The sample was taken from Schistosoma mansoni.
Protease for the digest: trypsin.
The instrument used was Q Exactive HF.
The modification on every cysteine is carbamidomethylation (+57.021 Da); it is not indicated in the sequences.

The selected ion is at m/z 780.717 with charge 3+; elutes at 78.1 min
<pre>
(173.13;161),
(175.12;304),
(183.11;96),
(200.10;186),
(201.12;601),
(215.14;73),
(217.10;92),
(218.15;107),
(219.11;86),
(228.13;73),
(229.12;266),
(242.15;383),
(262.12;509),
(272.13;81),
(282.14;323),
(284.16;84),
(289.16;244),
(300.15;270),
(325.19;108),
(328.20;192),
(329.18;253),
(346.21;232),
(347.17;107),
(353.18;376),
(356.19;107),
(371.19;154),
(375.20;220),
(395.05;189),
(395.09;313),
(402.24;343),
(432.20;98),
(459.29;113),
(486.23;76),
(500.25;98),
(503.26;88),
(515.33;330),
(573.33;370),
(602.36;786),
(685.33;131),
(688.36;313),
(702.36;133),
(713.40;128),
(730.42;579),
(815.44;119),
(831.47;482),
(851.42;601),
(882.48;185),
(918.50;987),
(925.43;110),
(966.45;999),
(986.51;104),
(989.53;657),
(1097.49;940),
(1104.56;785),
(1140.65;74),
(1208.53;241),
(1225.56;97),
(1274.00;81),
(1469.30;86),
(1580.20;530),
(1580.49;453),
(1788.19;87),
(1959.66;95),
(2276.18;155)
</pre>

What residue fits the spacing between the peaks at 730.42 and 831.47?
A gap of 101.05 fits threonine (T), residue mass 101.05.

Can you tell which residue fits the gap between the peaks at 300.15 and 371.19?
The match is alanine (A): gap 71.04, residue mass 71.04.

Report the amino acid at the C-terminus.
Arginine (R).

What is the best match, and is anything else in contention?
EVAAFAQFGSDLDASTQSLLNR (prob. 99%)

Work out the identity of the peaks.
175.12 -> y1 | 289.16 -> y2 | 402.24 -> y3 | 515.33 -> y4 | 602.36 -> y5 | 730.42 -> y6 | 831.47 -> y7 | 918.50 -> y8 | 989.53 -> y9 | 1104.56 -> y10 | 229.12 -> b2 | 300.15 -> b3 | 371.19 -> b4 | 272.13 -> y2-NH3 | 713.40 -> y6-NH3 | 282.14 -> b3-H2O | 353.18 -> b4-H2O | 500.25 -> b5-H2O | 201.12 -> a2 | 200.10 -> AQ internal | 219.11 -> AF internal | 228.13 -> LN internal | 242.15 -> VAA internal | 329.18 -> QSL internal | 347.17 -> FAQ internal

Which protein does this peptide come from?
ATP synthase subunit alpha (G4VLJ0), residues 434 to 455.

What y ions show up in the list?
y1, y2, y3, y4, y5, y6, y7, y8, y9 and y10.

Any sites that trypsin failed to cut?
None present.

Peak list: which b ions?
b2, b3 and b4.